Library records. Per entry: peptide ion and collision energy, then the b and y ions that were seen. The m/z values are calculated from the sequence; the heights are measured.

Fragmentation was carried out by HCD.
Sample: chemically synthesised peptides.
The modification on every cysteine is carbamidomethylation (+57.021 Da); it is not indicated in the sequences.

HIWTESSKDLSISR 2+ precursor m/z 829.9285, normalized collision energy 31
1521.791  6 "y13+";
1484.738  2 "b13+";
1408.707  100 "y12+";
1222.627  34 "y11+";
1121.580  15 "y10+";
1084.506  5 "b9+";
992.537  19 "y9+";
905.505  8 "y8+";
841.384  1 "b7+";
818.473  4 "y7+";
761.399  19 "y13++";
754.352  2 "b6+";
704.857  25 "y12++";
690.378  8 "y6+";
667.320  5 "b5+";
611.817  5 "y11++";
575.351  26 "y5+";
561.293  2 "y10++";
538.277  4 "b4+";
462.267  4 "y4+";
437.230  15 "b3+";
375.235  1 "y3+";
262.151  4 "y2+";
251.150  95 "b2+";
175.119  7 "y1+"

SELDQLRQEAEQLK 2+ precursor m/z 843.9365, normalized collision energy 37
1427.676  34 "b12+";
1299.618  100 "b11+";
1170.575  25 "b10+";
1114.621  9 "y9+";
1099.538  49 "b9+";
1001.537  13 "y8+";
842.437  32 "b7+";
621.844  12 "y10++";
573.251  8 "b5+";
550.273  9 "b9++";
445.193  11 "b4+";
388.255  19 "y3+";
260.197  65 "y2+";
217.082  95 "b2+";
147.113  98 "y1+"

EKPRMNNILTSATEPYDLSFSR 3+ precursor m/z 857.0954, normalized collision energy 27
1586.770  8 "y14+";
1585.800  6 "b14+";
1473.686  12 "y13+";
1372.638  11 "y12+";
1355.710  4 "b12+";
1285.606  8 "y11+";
1284.673  2 "b11+";
1214.569  28 "y10+";
1156.571  6 "y20++";
1113.521  17 "y9+";
1096.593  11 "b9+";
984.479  100 "y8+";
983.509  9 "b8+";
887.426  8 "y7+";
870.425  3 "b7+";
793.404  9 "b14++";
756.382  2 "b6+";
728.882  4 "b13++";
724.362  9 "y6+";
678.359  8 "b12++";
642.840  5 "b11++";
609.336  12 "y5+";
599.324  7 "b10++";
548.800  9 "b9++";
496.251  9 "y4+";
492.743  25 "y8++";
492.258  9 "b8++";
435.716  2 "b7++";
409.219  2 "y3+";
262.151  2 "y2+";
258.145  3 "b2+";
175.119  1 "y1+"

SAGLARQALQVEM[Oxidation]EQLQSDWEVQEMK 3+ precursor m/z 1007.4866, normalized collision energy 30
1392.646  24 "y11+";
1279.562  24 "y10+";
1224.670  66 "b12+";
1151.504  73 "y9+";
1095.627  73 "b11+";
996.559  100 "b10+";
949.445  18 "y7+";
868.500  77 "b9+";
763.365  19 "y6+";
755.416  43 "b8+";
686.356  13 "b13++";
634.323  21 "y5+";
548.317  20 "b11++";
535.254  42 "y4+";
498.783  14 "b10++";
278.153  12 "y2+";
216.098  11 "b3+";
147.113  42 "y1+"

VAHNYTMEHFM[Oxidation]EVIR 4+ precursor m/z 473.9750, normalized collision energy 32
1308.608  1 "y10+";
1207.560  3 "y9+";
1076.519  6 "y8+";
947.477  10 "y7+";
946.409  2 "b8+";
810.418  30 "y6+";
793.361  22 "y12++";
753.811  3 "b12++";
736.339  13 "y11++";
689.289  4 "b11++";
686.326  5 "b6+";
663.349  21 "y5+";
654.807  23 "y10++";
615.772  3 "b10++";
604.284  41 "y9++";
598.608  21 "y14+++";
585.278  17 "b5+";
574.929  20 "y13+++";
542.237  9 "b9++";
538.763  13 "y8++";
516.314  28 "y4+";
474.242  100 "y7++";
422.215  20 "b4+";
405.713  3 "y6++";
387.271  21 "y3+";
343.666  3 "b6++";
308.172  21 "b3+";
288.203  32 "y2+";
211.611  2 "b4++";
175.119  36 "y1+";
171.113  8 "b2+"

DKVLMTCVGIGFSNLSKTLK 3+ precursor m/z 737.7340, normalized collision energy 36
1363.794  2 "y13+";
1264.726  27 "y12+";
1207.704  10 "y11+";
1174.596  5 "b11+";
1117.574  4 "b10+";
1094.620  83 "y10+";
1037.599  19 "y9+";
1004.490  28 "b9+";
984.536  10 "y18++";
976.503  4 "b18++";
947.469  6 "b8+";
935.002  18 "y17++";
890.531  49 "y8+";
878.460  15 "y16++";
848.400  21 "b7+";
818.415  2 "b15++";
812.940  17 "y15++";
803.499  23 "y7+";
762.416  10 "y14++";
689.456  17 "y6+";
688.370  13 "b6+";
682.401  6 "y13++";
632.867  10 "y12++";
604.356  7 "y11++";
587.322  22 "b5+";
576.372  48 "y5+";
547.814  26 "y10++";
519.303  8 "y9++";
502.749  4 "b9++";
489.340  22 "y4+";
474.238  13 "b8++";
456.282  33 "b4+";
445.769  16 "y8++";
424.704  4 "b7++";
402.253  3 "y7++";
361.245  33 "y3+";
345.231  2 "y6++";
344.689  4 "b6++";
343.198  87 "b3+";
260.197  21 "y2+";
244.129  100 "b2+";
147.113  51 "y1+"

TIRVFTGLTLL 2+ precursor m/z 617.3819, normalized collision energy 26
1102.662  16 "b10+";
1019.625  3 "y9+";
989.578  100 "b9+";
888.530  44 "b8+";
775.446  12 "b7+";
764.455  1 "y7+";
718.425  10 "b6+";
617.387  13 "y6+";
617.377  13 "b5+";
551.835  7 "b10++";
516.339  1 "y5+";
495.293  36 "b9++";
470.309  2 "b4+";
444.769  11 "b8++";
388.227  2 "b7++";
371.240  5 "b3+";
359.716  1 "b6++";
346.234  8 "y3+";
245.186  45 "y2+";
215.139  23 "b2+";
132.102  8 "y1+"

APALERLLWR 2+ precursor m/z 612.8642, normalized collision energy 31
1050.609  61 "b9+";
864.530  32 "b8+";
751.446  9 "b7+";
743.468  12 "y5+";
638.362  11 "b6+";
587.366  30 "y4+";
577.346  37 "y9++";
528.819  20 "y8++";
525.808  8 "b9++";
493.301  4 "y7++";
482.261  10 "b5+";
474.282  11 "y3+";
436.759  3 "y6++";
376.227  3 "b7++";
372.237  41 "y5++";
361.198  19 "y2+";
353.218  12 "b4+";
240.134  30 "b3+";
175.119  100 "y1+";
169.097  33 "b2+"

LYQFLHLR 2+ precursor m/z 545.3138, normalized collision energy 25
976.536  15 "y7+";
915.509  6 "b7+";
813.473  100 "y6+";
802.425  8 "b6+";
685.414  71 "y5+";
665.366  4 "b5+";
552.282  9 "b4+";
538.346  32 "y4+";
488.772  55 "y7++";
425.262  35 "y3+";
407.240  49 "y6++";
405.213  28 "b3+";
288.203  13 "y2+";
277.155  30 "b2+";
175.119  11 "y1+"

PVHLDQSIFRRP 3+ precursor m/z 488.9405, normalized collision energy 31
1018.543  1 "y8+";
903.516  2 "y7+";
684.381  26 "y11++";
675.375  1 "b11++";
634.847  100 "y10++";
566.317  61 "y9++";
562.298  1 "b5+";
509.775  21 "y8++";
452.262  34 "y7++";
334.187  6 "b3+";
272.172  1 "y2+";
197.128  7 "b2+";
116.071  3 "y1+"

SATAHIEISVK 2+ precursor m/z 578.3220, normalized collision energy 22
1009.531  8 "b10+";
997.568  14 "y9+";
910.463  12 "b9+";
896.520  16 "y8+";
825.483  42 "y7+";
823.431  15 "b8+";
710.347  19 "b7+";
688.424  32 "y6+";
581.304  19 "b6+";
575.340  26 "y5+";
534.806  12 "y10++";
499.287  100 "y9++";
468.220  27 "b5+";
455.735  3 "b9++";
448.764  25 "y8++";
446.297  19 "y4+";
413.245  29 "y7++";
333.213  18 "y3+";
331.161  9 "b4+";
260.124  16 "b3+";
246.181  10 "y2+";
159.076  14 "b2+";
147.113  30 "y1+"

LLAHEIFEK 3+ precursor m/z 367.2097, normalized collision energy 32
873.446  10 "y7+";
802.409  19 "y6+";
665.350  45 "y5+";
564.314  19 "b5+";
536.308  25 "y4+";
493.769  9 "y8++";
437.227  37 "y7++";
435.271  2 "b4+";
423.224  40 "y3+";
401.708  100 "y6++";
276.155  22 "y2+";
227.175  4 "b2+";
147.113  54 "y1+"

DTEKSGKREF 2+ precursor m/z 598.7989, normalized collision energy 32
851.473  36 "y7+";
723.378  100 "y6+";
636.346  37 "y5+";
561.251  9 "b5+";
541.285  64 "y9++";
516.259  15 "b9++";
490.762  22 "y8++";
451.230  10 "y3+";
426.240  37 "y7++";
217.082  28 "b2+";
166.086  29 "y1+"

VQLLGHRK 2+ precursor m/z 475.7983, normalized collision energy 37
851.521  9 "y7+";
723.462  100 "y6+";
610.378  67 "y5+";
497.294  59 "y4+";
440.273  8 "y3+";
426.264  6 "y7++";
362.235  3 "y6++";
341.218  18 "b3+";
305.693  9 "y5++";
303.214  3 "y2+";
249.151  3 "y4++";
228.134  84 "b2+";
147.113  11 "y1+"